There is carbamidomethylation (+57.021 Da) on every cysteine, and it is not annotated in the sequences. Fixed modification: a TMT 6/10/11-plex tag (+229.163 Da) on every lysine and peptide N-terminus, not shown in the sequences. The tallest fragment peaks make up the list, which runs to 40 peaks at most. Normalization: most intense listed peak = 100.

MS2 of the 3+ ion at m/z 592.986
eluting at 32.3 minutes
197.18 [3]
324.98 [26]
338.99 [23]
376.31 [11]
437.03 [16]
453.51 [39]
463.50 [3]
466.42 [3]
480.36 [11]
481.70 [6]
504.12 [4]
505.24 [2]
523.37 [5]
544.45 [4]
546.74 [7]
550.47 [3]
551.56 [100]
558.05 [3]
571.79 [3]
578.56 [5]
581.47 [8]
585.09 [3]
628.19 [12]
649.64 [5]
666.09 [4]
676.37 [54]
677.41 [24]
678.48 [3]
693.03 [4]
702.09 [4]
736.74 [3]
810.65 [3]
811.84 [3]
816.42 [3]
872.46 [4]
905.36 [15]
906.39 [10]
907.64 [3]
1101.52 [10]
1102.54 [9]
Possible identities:
  LHPVPVPADWM[+15.9949]NR, probability 0.80
Annotation: 905.36 (y7), 453.51 (y7++), 1101.52 (y9), 551.56 (y9++), 480.36 (b2), 676.37 (b4), 338.99 (b4++), 872.46 (b6), 437.03 (b6++), 578.56 (b9++), 677.41 (b4 M+1), 906.39 (y7 M+1), 1102.54 (y9 M+1)

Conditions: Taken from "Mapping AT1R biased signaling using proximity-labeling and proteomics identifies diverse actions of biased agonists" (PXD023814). Material from Homo sapiens was analysed. Conditions of this sample: material: cells (streptavidin-enriched proximity-labeled proteins); genotype: doxycycline-inducible AT1R-APEX overexpression; extract: biotin-streptavidin enrichment; method: TMT multiplexed labeling, Orbitrap. Protease used: trypsin. Peptides were fragmented with CID. The fragment scans are low resolution (about ±0.5 m/z).